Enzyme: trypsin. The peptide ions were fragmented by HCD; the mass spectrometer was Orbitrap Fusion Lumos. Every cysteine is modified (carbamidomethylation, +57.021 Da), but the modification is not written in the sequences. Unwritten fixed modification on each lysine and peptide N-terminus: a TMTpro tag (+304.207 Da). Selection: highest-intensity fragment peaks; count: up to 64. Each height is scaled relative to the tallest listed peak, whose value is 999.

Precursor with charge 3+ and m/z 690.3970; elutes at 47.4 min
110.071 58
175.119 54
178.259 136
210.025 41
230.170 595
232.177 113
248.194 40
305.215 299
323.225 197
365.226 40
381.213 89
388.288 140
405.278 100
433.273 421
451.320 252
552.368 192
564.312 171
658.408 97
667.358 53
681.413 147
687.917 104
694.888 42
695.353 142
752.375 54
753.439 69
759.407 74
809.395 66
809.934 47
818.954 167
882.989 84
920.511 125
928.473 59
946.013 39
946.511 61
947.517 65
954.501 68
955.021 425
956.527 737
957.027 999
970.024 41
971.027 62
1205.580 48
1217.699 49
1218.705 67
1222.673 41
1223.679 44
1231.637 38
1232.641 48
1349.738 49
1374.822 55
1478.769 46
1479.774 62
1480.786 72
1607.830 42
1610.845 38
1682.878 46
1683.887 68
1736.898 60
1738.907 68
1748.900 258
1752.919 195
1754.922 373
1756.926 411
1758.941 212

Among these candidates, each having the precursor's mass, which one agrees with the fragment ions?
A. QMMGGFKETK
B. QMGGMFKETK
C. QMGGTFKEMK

Pick A, QMMGGFKETK. Count the b and y ions that match: 15 for A, 11 for B and 6 for C.

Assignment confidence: firm, 99%
Matched peaks: y1 451.32 | y2 552.37 | y3 681.41 | y7 1374.82 | y7++ 687.92 | y8++ 753.44 | y9++ 818.95 | b1 433.27 | b2 564.31 | b3 695.35 | b4 752.38 | b5 809.40 | b7++ 694.89 | b8++ 759.41 | b9++ 809.93 | a1 405.28 | a3 667.36 | whole tag 305.22